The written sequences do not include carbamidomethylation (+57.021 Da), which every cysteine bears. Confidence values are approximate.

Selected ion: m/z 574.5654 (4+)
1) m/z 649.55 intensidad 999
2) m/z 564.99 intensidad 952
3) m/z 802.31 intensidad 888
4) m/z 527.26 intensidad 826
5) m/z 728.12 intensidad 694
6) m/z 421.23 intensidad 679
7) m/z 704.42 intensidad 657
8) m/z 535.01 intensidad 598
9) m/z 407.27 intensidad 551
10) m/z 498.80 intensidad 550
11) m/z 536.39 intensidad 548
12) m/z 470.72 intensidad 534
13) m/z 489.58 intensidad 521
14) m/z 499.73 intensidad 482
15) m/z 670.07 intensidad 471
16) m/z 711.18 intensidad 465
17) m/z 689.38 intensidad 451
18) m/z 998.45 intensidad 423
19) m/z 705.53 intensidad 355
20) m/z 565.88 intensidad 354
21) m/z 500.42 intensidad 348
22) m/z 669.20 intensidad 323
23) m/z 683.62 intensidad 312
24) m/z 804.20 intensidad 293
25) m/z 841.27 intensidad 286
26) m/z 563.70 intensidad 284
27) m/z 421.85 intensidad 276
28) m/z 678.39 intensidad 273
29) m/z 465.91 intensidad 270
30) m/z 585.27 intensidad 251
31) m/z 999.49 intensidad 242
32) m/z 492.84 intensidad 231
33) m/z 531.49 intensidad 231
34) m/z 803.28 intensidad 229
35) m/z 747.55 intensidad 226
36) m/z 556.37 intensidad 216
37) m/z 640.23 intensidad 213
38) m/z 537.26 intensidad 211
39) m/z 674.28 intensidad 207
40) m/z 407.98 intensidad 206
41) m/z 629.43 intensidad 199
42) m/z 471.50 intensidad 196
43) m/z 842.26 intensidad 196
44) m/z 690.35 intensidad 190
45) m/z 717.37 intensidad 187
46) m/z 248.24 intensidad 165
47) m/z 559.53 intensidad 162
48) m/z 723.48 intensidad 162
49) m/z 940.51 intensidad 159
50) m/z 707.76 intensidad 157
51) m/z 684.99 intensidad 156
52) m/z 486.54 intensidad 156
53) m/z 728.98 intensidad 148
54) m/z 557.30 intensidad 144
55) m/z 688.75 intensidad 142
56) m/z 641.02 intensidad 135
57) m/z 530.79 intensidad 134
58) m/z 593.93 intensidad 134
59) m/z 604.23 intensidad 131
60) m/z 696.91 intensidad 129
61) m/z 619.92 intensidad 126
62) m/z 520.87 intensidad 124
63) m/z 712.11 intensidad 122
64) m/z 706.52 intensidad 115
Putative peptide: SRLEAFHVQTKPVIDYYTK
How sure: near certain, 99%
Lower-ranked matches: none in contention
Bond coverage: 11 of 18
Protein's organism: Oryza sativa
What each peak is:
248.24: y2
421.23: b7^2
470.72: b8^2
498.80: b13^3
531.49: y13^3
535.01: b9^2
536.39: b14^3
563.70: y9^2
585.27: b10^2
604.23: y15^3
649.55: b11^2
678.39: y11^2
683.62: b17^3
684.99: y17^3
689.38: y5
690.35: y5+i
704.42: b6
705.53: b6+i
728.12: y12^2
747.55: b13^2
802.31: y6
803.28: y6+i
804.20: b14^2
841.27: b7
842.26: b7+i
940.51: b8
998.45: y8
999.49: y8+i

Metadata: Origin (species): Oryza sativa. Conditions of this sample: material: undifferentiated cultured cells; extract: tryptic digest; fraction: IEF fraction 5. Proteins were proteolysed with trypsin. Acquired on LTQ Orbitrap. Fragments were measured at unit resolution, so match them within 0.5 m/z.